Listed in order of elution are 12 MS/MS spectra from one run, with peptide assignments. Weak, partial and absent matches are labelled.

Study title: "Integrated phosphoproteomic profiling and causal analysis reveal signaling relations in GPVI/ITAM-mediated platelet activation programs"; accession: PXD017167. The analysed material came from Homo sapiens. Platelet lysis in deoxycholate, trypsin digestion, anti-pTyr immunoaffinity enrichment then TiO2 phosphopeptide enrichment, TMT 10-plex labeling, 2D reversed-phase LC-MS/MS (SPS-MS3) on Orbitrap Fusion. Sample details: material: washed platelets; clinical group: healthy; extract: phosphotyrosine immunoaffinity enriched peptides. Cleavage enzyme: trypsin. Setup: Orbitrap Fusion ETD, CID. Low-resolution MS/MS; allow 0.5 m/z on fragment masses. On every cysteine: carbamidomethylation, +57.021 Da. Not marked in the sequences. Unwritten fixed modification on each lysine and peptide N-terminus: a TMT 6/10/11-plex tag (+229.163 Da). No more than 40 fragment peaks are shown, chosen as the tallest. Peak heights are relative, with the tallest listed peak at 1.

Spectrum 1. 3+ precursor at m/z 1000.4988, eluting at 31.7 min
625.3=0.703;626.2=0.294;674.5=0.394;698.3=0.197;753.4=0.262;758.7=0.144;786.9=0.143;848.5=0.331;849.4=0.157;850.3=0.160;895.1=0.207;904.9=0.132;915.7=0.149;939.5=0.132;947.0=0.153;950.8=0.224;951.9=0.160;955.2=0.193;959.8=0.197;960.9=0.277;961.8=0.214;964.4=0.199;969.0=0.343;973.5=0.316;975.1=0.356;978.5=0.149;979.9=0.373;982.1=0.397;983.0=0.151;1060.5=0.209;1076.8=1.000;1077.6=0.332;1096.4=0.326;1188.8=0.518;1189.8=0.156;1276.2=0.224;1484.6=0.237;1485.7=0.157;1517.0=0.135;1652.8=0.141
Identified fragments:
625.3 → y5
753.4 → y6 +Q
674.5 → y11++
758.7 → y13++ +PA
915.7 → y15++ +Y[Phospho]A
979.9 → y16++ +Q
1076.8 → y18++ +PP
848.5 → b5
1484.6 → b10
1652.8 → b12 +PA
939.5 → b14++ +PQ
1060.5 → b16++ +QL
1276.2 → b20-H2O++
626.2 → y5 isotope
849.4 → b5 isotope
1485.7 → b10 isotope
Likeliest peptide: QHQPQPPQY[Phospho]APAPQQLQQPPQQR [99%]
Modified residues: phosphorylation on Y9; Mass error: -0.7 ppm; Intensity explained: 47%; Cleavages seen: 9 of 22; Protein's organism: Homo sapiens

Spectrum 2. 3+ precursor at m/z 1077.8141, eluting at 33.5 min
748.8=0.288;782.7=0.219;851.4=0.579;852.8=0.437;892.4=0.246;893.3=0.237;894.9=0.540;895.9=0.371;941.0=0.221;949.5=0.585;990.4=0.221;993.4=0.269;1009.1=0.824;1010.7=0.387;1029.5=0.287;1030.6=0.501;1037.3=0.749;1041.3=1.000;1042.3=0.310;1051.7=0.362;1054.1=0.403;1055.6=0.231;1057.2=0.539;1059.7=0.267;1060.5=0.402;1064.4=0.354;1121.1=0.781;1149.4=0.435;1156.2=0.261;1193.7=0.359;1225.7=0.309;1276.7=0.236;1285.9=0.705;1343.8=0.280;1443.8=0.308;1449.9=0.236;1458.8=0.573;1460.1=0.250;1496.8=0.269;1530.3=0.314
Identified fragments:
851.4 → y18++
894.9 → y19++ +S
1225.7 → y26++
1443.8 → b13
892.4 → b16++ +SPR
949.5 → b17++ +N
1041.3 → b19++ +PS
1149.4 → b22++ +SAG
1285.9 → b24++ +SW
1530.3 → b30++
1276.7 → b24-H2O++
Likeliest peptide: GGSTSYGTGSETESPRNPSSAGSWNSGSSGPG [90%]
Modified residues: only the fixed ones; Mass error: +0.5 ppm; Intensity explained: 33%; Cleavages seen: 9 of 31; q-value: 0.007; Protein's organism: Homo sapiens

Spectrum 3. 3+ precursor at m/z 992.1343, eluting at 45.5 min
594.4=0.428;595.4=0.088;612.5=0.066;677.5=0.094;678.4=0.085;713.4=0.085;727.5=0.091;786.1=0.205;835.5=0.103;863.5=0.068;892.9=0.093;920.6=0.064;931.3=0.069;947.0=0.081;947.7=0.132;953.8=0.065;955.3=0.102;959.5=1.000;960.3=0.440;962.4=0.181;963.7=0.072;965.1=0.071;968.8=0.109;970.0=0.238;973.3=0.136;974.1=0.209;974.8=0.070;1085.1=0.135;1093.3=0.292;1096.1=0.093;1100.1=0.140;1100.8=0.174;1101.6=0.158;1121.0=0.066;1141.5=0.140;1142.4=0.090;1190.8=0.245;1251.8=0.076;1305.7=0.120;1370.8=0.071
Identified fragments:
594.4 → y5
835.5 → y7 +QI
1305.7 → y11
1100.1 → y20++
713.4 → b10++
863.5 → b14++
1190.8 → b19++
677.5 → b4-H3PO4
786.1 → b13-H3PO4++
1085.1 → b18-H3PO4++
1141.5 → b19-H3PO4++
595.4 → y5 isotope
Likeliest peptide: QHS[Phospho]LPSSEHLGADGGLY[Phospho]QIPPQPR at M+1 [35%]; alternatively QHSLPSS[Phospho]EHLGADGGLY[Phospho]QIPPQPR at M+1 [30%]; alternatively QHSLPS[Phospho]SEHLGADGGLY[Phospho]QIPPQPR at M+1 [25%]
Protein's organism: Homo sapiens

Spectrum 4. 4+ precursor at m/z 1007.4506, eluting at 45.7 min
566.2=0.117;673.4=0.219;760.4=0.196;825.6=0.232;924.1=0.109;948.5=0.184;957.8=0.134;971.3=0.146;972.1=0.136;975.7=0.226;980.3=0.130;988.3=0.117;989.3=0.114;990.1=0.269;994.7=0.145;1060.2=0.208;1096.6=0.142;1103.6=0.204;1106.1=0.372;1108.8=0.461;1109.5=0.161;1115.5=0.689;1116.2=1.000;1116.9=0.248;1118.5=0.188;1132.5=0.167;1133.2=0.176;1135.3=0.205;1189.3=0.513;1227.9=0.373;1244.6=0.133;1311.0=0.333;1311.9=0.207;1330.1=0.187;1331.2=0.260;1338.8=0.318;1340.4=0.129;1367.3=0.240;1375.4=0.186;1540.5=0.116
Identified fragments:
988.3 → y15++
1060.2 → y17++ +GS
1103.6 → y18++ +S
1189.3 → y20++ +NG
1311.0 → y22++ +NE
1375.4 → y23++ +E
673.4 → b4
760.4 → b5 +S
948.5 → b7 +ST
825.6 → b13++
1096.6 → y9-NH3
1244.6 → y21-H2O++
Likeliest peptide: SQEVSSTSNQENENGSGSEEVCY[Phospho]TVINHIPHQR at M+1 [70%]

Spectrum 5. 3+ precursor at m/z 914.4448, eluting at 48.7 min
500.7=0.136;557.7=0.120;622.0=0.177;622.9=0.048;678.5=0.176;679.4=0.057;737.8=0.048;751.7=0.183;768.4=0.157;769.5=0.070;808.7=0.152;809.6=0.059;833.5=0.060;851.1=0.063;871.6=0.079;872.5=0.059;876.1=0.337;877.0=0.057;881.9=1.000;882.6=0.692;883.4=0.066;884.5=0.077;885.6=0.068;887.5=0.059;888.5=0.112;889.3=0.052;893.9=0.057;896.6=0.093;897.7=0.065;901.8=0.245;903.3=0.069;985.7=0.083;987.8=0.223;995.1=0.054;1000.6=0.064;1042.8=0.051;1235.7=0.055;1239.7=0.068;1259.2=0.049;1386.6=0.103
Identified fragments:
768.4 → y6
1239.7 → y9 +LY[Phospho]D
1386.6 → y10 +F
871.6 → y13++ +NQL
985.7 → y15++ +LN[Deamidated]
1000.6 → b6
557.7 → b7++ +N
622.0 → b8++ +Q
678.5 → b9++ +L
808.7 → b11++ +FL
987.8 → b13++ +Y[Phospho]D
500.7 → b6++ or y11+++
769.5 → y6 isotope
Likeliest peptide: RQEELN[Deamidated]NQLFLY[Phospho]DTHQNLR [35%]

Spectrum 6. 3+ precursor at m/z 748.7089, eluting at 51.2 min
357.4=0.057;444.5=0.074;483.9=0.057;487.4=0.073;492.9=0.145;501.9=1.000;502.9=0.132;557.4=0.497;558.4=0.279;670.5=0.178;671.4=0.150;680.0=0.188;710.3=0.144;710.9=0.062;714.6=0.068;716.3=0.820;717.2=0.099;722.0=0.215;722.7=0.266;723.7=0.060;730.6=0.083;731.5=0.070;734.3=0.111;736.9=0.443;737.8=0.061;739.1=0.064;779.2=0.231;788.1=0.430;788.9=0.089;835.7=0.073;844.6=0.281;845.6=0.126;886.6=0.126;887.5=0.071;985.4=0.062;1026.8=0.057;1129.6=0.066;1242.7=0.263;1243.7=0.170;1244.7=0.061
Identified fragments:
557.4 → y5
670.5 → y6 +I
886.6 → y8 +SE
1129.6 → y9 +Y[Phospho]
1242.7 → y10 +L
722.7 → y12++ +SD
487.4 → b2 +TR
357.4 → b4++ +PE
501.9 → b7++ +SSD
788.1 → b11++
844.6 → b12++ +I
779.2 → b11-H2O++
835.7 → b12-H2O++
1243.7 → y10 isotope
Likeliest peptide: TRPESSDLY[Phospho]SEIPALTR [99%]
Modified residues: phosphorylation on Y9; Mass error: +0.5 ppm; Intensity explained: 49%; Cleavages seen: 8 of 16; Protein's organism: Homo sapiens

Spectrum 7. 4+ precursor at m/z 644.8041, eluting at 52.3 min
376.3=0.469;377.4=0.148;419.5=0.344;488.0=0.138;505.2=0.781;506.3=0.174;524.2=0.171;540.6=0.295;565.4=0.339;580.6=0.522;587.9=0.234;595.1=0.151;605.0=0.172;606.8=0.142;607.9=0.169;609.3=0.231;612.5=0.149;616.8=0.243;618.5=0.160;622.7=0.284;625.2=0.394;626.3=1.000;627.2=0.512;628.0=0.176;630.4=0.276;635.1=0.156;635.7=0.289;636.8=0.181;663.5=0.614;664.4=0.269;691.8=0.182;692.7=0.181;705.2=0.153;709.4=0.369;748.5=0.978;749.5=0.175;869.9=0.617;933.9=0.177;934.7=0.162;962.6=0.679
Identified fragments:
376.3 → y1 +K
505.2 → y2 +E
709.4 → y4 +GF
419.5 → y5++ +Q
663.5 → b10++
691.8 → b11++ +G
748.5 → b12++ +I
869.9 → b13++ +Y[Phospho]
933.9 → b14++ +Q
962.6 → b15++ +G
605.0 → b9-H2O++
377.4 → y1 isotope
506.3 → y2 isotope
Likeliest peptide: RSDSASS[Phospho]EPVGIY[Phospho]QGFEK at M+1 [45%]; alternatively RSDSAS[Phospho]SEPVGIY[Phospho]QGFEK at M+1 [30%]; alternatively RSDS[Phospho]ASSEPVGIY[Phospho]QGFEK at M+1 [15%]; alternatively RS[Phospho]DSASSEPVGIY[Phospho]QGFEK at M+1 [5%]
Protein's organism: Homo sapiens

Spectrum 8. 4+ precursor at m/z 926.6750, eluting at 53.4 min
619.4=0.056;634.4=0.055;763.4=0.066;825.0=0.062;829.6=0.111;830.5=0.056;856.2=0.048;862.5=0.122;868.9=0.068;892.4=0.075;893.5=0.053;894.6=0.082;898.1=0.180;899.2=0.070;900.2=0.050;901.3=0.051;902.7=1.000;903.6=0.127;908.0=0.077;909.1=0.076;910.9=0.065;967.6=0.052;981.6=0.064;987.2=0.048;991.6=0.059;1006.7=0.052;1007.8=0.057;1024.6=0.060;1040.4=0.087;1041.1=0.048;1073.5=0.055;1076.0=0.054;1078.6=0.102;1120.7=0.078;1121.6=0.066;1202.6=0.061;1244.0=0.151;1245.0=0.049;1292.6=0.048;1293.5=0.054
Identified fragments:
1006.7 → y9
967.6 → b18++
892.4 → y8-NH3
894.6 → b8-NH3
Likeliest peptide: GGQGDPAVPTQQPADPSTPEQQNS[Phospho]PSGSEQFVR at M+1 [40%]; alternatively GGQGDPAVPTQQPADPST[Phospho]PEQQNSPSGSEQFVR at M+1 [5%]

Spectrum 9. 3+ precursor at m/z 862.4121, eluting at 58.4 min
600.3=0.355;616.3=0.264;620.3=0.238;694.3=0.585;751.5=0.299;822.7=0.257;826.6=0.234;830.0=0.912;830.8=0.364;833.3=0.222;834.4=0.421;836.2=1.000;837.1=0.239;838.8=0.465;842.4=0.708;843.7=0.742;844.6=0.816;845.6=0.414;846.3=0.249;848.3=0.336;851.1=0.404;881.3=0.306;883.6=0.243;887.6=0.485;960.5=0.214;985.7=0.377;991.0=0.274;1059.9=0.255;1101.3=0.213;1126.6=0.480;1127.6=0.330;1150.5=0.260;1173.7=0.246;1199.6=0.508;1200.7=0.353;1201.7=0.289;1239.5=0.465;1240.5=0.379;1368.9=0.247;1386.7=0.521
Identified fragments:
883.6 → y7
1126.6 → y8 +Y[Phospho]
1239.5 → y9 +L
620.3 → y9++
1386.7 → y10 +F
694.3 → y10++
985.7 → y15++
616.3 → b3 +QEE
844.6 → b5 +LN[Deamidated]
1199.6 → b8 +NQL
751.5 → y6-NH3
845.6 → b5 isotope
1127.6 → y8 isotope
1200.7 → b8 isotope
1240.5 → y9 isotope
Likeliest peptide: QEELN[Deamidated]NQLFLY[Phospho]DTHQNLR [25%]; alternatively QEELNN[Deamidated]QLFLY[Phospho]DTHQNLR [5%]

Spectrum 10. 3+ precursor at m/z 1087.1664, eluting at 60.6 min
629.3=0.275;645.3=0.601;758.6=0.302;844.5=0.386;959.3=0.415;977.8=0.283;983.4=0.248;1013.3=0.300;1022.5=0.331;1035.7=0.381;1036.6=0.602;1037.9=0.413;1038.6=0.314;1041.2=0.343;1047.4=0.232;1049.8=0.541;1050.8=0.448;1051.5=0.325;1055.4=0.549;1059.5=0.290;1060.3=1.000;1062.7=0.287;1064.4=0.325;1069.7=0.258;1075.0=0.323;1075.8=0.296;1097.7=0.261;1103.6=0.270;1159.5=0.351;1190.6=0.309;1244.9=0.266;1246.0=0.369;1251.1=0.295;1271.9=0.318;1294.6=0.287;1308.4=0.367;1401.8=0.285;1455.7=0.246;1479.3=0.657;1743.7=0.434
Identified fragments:
645.3 → y6
844.5 → y8 +QA
1103.6 → y11 +TSA
1190.6 → y12 +S
758.6 → y15++ +PLD
1037.9 → y19++
1246.0 → y23++
1294.6 → y24++ +P
983.4 → b7
1743.7 → b13
977.8 → b15++ +PL
1271.9 → b21++
1069.7 → b17-H2O++
Likeliest peptide: IAPCPSQDSLY[Phospho]SDPLDSTSAQAGEGVQR at M+1 [80%]; alternatively IAPCPSQDS[Phospho]LYSDPLDSTSAQAGEGVQR at M+1 [5%]
Protein's organism: Homo sapiens

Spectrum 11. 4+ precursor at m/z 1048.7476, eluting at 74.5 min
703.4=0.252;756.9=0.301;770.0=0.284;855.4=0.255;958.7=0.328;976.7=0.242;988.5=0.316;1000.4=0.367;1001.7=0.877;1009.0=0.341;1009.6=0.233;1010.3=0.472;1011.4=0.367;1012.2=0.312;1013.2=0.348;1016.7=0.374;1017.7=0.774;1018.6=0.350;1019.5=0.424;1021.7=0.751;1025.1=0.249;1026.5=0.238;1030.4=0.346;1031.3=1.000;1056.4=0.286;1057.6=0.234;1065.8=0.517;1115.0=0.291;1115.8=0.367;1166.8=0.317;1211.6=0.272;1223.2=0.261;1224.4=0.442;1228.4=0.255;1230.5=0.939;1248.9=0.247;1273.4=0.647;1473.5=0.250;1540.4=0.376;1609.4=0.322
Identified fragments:
703.4 → y4
1016.7 → y7 +ALE
1115.8 → y8 +V
958.7 → b16++
1009.0 → b17++ +T
1065.8 → b18++ +I
1115.0 → b19++ +V
1056.4 → b18-H2O++
1228.4 → b21-H2O++ or b21-NH3++
Likeliest peptide: ATSRGSNSGMDS[Phospho]NIDLTIVEDEEEESVALEQAQK at M+1 [20%]; alternatively ATSRGSNS[Phospho]GMDSNIDLTIVEDEEEESVALEQAQK at M+1 [10%]; alternatively ATSRGSNSGMDSNIDLT[Phospho]IVEDEEEESVALEQAQK at M+1 [10%]; alternatively ATSRGS[Phospho]NSGMDSNIDLTIVEDEEEESVALEQAQK at M+1 [5%]

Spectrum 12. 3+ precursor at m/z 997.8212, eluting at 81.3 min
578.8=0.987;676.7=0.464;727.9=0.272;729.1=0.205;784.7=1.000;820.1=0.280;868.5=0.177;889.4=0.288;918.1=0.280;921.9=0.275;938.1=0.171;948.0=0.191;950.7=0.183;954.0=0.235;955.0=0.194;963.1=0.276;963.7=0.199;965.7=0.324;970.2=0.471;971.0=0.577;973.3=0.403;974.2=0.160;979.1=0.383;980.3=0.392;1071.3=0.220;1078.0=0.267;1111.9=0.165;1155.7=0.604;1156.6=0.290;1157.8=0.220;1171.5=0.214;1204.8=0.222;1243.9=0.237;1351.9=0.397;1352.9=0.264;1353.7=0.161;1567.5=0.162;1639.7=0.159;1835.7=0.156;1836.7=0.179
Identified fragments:
1155.7 → y10
578.8 → y10++
1351.9 → y12 +PV
676.7 → y12++
1171.5 → b7
727.9 → b10++ +PEG
1567.5 → b11 +L
784.7 → b11++
820.1 → b12++ +A
868.5 → b13++ +P
918.1 → b14++ +V
1156.6 → y10 isotope
1352.9 → y12 isotope
Likeliest peptide: EDPIY[Phospho]DEPEGLAPVPPQGLYDLPR at M+2 [60%]